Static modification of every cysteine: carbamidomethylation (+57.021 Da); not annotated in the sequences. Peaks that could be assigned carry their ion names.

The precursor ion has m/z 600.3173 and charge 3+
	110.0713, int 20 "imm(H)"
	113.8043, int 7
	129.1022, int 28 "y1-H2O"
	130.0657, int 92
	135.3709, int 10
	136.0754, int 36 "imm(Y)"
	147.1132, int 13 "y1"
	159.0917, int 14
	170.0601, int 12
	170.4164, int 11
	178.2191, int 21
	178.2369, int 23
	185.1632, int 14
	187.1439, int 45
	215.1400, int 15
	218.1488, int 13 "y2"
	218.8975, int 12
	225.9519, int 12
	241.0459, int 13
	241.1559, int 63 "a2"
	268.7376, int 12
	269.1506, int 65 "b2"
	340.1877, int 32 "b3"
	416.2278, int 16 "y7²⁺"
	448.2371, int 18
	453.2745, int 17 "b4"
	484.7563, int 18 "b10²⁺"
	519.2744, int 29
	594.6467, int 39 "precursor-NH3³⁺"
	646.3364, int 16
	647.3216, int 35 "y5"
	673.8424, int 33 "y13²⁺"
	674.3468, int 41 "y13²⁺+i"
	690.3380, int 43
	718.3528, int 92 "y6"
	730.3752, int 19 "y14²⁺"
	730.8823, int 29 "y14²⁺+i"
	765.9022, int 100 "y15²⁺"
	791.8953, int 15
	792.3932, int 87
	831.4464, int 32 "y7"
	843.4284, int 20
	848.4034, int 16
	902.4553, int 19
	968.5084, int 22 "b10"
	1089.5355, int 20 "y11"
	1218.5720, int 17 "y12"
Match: [Delta:H(2)C(2)]-LEALKEGGGSLAEYHAK
Confidence: fair
Observed mass: 1797.930 Da

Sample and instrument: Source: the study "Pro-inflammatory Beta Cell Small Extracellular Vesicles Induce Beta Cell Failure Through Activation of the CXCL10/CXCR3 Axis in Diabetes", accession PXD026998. The biological source of the sample is Mus musculus. Sample details: strain: MIN6; material: small extracellular vesicles from beta cells; treatment: pro-inflammatory cytokines. The proteins were cleaved with trypsin. Data were collected with HCD fragmentation on Orbitrap Fusion Lumos.